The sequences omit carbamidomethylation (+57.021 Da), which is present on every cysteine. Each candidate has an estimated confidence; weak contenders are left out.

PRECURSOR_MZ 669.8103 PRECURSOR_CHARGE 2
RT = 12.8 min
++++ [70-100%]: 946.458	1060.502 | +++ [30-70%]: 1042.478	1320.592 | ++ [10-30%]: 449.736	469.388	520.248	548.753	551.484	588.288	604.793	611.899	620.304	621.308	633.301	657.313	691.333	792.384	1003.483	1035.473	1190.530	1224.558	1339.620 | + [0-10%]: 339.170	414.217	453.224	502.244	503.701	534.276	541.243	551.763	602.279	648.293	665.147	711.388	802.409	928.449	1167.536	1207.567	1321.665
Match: MFGGPGTASRPSSS (0.99)
Modifications: none
Molecular formula: C55H87N17O20S
Precursor mass error: +2.0 ppm
Bonds covered: 7 of 13
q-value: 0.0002
Species: Homo sapiens
Measured neutral mass: 1337.606 Da
Residues whose order the peaks leave open: P5-G6, S9-S14
Interpreted peaks:
502.244 → y11++
602.279 → y6-H2O
620.304 → y6
691.333 → y7
792.384 → y8
928.449 → y10-H2O
946.458 → y10
1003.483 → y11
1042.478 → b11-NH3
1060.502 → y12
1190.530 → y13-NH3
1207.567 → y13

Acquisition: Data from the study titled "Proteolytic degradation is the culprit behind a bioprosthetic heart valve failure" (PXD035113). Source organism: Homo sapiens. The protease used was trypsin. Instrument of acquisition: maXis.